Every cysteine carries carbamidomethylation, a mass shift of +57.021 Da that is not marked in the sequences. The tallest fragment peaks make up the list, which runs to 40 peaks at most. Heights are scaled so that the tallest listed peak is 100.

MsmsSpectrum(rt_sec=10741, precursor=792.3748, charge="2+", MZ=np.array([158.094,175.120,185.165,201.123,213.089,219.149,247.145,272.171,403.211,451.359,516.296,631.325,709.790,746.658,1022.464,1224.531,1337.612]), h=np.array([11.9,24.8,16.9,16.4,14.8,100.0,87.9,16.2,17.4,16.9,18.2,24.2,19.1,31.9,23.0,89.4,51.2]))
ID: VFISDEFDDLMPR
Chance of being right: 99%
Not ruled out: none close
Modifications: none; Theoretical neutral mass: 1582.7337 Da; Error: +0.8 ppm; Matched intensity: 83%; Bond coverage: 8 of 12
Fragment ions: y1 +R 175.12; y2 +P 272.17; y3 +M 403.21; y4 +L 516.30; y5 +D 631.33; y8 +EFD 1022.46; y10 +SD 1224.53; y11 +I 1337.61; b2 +VF 247.15; y1-NH3 158.09; a2 219.15; int(IS) 201.12

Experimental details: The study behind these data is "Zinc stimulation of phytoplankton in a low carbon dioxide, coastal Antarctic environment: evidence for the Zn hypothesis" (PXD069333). Sample details: organism: marine phytoplankton community (marine metagenome); material: seawater particulate biomass on GFF filter; setting: coastal Antarctic surface ocean, shipboard incubation. Proteolysis was carried out with trypsin. The measurements were made on Orbitrap Fusion.